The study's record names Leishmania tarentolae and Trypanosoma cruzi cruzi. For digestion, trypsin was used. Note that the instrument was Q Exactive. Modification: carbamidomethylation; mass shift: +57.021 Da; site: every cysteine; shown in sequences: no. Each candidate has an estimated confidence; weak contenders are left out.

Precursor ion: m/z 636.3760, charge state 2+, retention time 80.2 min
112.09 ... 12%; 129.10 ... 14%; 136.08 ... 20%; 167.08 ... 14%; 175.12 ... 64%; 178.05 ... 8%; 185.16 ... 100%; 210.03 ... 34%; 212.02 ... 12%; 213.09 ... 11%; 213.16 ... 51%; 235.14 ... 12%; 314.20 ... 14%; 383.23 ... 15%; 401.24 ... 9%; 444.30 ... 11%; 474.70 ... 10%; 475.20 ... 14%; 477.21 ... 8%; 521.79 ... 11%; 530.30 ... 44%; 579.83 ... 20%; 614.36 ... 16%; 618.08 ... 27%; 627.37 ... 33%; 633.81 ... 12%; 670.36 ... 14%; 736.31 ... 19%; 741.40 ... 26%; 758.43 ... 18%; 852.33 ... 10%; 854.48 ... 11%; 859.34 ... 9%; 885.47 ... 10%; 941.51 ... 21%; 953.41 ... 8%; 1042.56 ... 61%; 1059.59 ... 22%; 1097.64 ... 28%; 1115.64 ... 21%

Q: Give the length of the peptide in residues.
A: 11 residues in total.

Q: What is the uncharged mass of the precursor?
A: With 1.00728 as the proton mass, (m/z − 1.00728) × 2 = 1270.737 Da.

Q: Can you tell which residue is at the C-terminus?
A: It is arginine (R).

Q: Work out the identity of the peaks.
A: 112.09 (R-NH3 immonium), 175.12 (y1), 185.16 (a2), 213.16 (b2), 314.20 (b3), 383.23 (b4-H2O), 401.24 (b4), 444.30 (y3), 521.79 (y9-NH3++), 530.30 (y9++), 579.83 (y10++), 627.37 (parent-H2O++), 670.36 (y5-NH3), 741.40 (y6-NH3), 758.43 (y6), 854.48 (y7-NH3), 941.51 (y8-NH3), 1042.56 (y9-NH3), 1059.59 (y9), 1097.64 (b10)

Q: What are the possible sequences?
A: LVTSLANELRR (confidence 99%)

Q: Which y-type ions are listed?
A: y1, y3, y6, y9 and y10.

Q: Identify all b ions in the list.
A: b2, b3, b4 and b10.